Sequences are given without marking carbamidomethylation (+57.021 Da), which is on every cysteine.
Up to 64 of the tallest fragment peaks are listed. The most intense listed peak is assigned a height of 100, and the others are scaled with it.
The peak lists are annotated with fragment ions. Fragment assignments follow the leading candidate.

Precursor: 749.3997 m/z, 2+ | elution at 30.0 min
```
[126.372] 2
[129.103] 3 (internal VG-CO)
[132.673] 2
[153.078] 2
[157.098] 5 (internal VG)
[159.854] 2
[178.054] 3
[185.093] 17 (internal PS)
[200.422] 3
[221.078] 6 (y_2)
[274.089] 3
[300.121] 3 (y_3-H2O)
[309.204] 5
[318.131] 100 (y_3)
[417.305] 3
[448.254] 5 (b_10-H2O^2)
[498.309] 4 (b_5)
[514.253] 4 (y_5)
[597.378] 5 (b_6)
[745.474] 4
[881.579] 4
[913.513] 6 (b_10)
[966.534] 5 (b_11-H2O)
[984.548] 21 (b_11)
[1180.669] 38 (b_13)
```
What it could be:
1. KVQAAVGTSAAPVPSD 90%
Modifications: none | Chemical formula: C64H108N18O23 | Monoisotopic mass: 1496.7835 Da | Intensity explained: 88% | Bonds covered: 6 of 15 | Protein match: Apolipoprotein E (APOE, P02649) | Position in protein: 300-315 | Order taken from the database: K1-A5, G7-A10, P12-V13, S15-D16

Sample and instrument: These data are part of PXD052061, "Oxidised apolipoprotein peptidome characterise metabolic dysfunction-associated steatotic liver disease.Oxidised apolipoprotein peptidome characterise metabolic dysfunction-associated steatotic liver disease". The material is from Homo sapiens. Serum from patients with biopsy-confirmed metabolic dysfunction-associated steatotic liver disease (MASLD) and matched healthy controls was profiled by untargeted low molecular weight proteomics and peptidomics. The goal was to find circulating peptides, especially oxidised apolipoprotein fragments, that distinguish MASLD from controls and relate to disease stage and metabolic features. Recorded for this sample: material: serum. There was no protease digestion in this experiment. The instrument was Q Exactive.